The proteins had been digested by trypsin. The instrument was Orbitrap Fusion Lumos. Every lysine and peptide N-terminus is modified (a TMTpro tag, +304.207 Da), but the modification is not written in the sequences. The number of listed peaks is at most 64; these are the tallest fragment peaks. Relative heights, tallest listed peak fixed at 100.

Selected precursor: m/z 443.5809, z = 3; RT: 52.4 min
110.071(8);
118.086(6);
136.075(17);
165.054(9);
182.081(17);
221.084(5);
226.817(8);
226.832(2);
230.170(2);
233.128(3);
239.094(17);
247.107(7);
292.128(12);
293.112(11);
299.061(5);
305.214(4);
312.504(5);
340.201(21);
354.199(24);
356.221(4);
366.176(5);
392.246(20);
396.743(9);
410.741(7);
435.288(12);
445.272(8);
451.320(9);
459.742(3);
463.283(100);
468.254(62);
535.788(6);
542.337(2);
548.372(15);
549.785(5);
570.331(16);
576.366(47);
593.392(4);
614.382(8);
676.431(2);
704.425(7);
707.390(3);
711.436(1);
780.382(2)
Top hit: HQHIDYLV
Assignment confidence: 0.99
PTMs: only the fixed ones | Chemical formula: C55[13C]7H94N14[15N]2O16 | Error: -0.0 ppm | Explained intensity: 30% | Residues whose order the peaks leave open: H1-Q2
Peak identities: y1 118.09; b2 570.33; b3 707.39; b3^2+ 354.20; b4^2+ 410.74; b5^2+ 468.25; b6^2+ 549.79; b5-17^2+ 459.74; a2 542.34; internal-HID 366.18; immonium H 110.07; immonium Y 136.08; whole tag 305.21